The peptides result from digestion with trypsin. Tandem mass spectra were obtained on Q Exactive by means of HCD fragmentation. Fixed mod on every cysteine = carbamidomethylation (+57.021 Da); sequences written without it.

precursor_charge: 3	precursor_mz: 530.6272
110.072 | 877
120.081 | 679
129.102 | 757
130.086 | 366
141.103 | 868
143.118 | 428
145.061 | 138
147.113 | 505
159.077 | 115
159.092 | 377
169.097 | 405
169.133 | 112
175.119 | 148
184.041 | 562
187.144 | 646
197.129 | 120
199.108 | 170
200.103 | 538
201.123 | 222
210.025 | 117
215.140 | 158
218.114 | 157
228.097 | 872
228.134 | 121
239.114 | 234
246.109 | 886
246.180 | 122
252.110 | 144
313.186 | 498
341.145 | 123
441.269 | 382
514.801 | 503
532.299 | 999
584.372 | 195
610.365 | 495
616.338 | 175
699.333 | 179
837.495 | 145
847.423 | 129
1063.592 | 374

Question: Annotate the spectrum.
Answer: 147.113 = y1 +K | 246.180 = y2 +V | 610.365 = y5 +HNI | 837.495 = y7 +NI | 1063.592 = y9 +PE | 532.299 = y9²⁺ | 616.338 = y11²⁺ +PA | 145.061 = b2 +SG | 246.109 = b3 +T | 129.102 = y1-H2O | 130.086 = y1-NH3 | 228.097 = b3-H2O | 218.114 = a3 | 141.103 = internal-PA-CO | 159.077 = internal-GT | 169.097 = internal-PA | 187.144 = internal-TL-CO | 197.129 = internal-TL-H2O | 215.140 = internal-TL | 228.134 = internal-NI | 252.110 = internal-HN | 341.145 = internal-PEN | 110.072 = imm(H)

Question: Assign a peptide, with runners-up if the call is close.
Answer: SGTLPAPENIHNIVK
Probability: 0.99

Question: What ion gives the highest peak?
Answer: Peak at m/z 532.299, assigned y9²⁺: the last 9 residues (PENIHNIVK), charge 2+.